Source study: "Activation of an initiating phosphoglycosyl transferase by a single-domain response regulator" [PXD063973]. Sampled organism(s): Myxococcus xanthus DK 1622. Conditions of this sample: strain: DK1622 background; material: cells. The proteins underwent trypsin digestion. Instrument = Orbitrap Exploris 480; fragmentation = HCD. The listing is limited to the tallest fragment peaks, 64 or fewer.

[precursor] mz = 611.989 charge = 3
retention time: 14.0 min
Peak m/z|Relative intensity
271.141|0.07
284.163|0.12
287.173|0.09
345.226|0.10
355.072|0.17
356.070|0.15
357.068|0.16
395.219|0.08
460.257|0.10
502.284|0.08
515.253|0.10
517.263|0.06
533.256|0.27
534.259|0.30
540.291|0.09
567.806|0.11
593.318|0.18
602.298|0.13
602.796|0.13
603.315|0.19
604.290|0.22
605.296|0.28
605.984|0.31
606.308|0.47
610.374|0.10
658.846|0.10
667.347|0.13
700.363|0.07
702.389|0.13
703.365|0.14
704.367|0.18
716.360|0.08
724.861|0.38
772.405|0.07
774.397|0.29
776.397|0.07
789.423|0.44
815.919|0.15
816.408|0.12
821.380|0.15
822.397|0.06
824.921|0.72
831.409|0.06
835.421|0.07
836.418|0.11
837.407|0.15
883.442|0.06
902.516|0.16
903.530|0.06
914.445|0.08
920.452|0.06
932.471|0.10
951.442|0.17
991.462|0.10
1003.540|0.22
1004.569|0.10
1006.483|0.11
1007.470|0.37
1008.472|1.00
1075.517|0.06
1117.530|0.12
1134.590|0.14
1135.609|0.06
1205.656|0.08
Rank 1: GKTVDQAMTISNKDVAR (prob. 99%)
Mods: none; Calculated mass: 1832.9414 Da; From protein: Iron-sulfur cluster assembly scaffold protein IscU (iscU, Q1D2G5)
Ion assignments: 824.921 y15^2 | 606.308 precursor-17^3 | 789.423 y7 | 724.861 y13^2 | 605.984 precursor-18^3 | 774.397 y14^2 | 1003.540 y9 | 603.315 y11^2 | 902.516 y8 | 815.919 y15-18^2 | 1134.590 y10 | 702.389 y6 | 667.347 y12^2 | 816.408 y15-17^2 | 567.806 y10^2 | 658.846 y12-17^2 | 460.257 y4 | 345.226 y3 | 287.173 b3 | 395.219 y7^2 | 502.284 y9^2 | 914.445 b9-18 | 716.360 y13-17^2 | 772.405 y7-17 | 700.363 b7 | 831.409 b8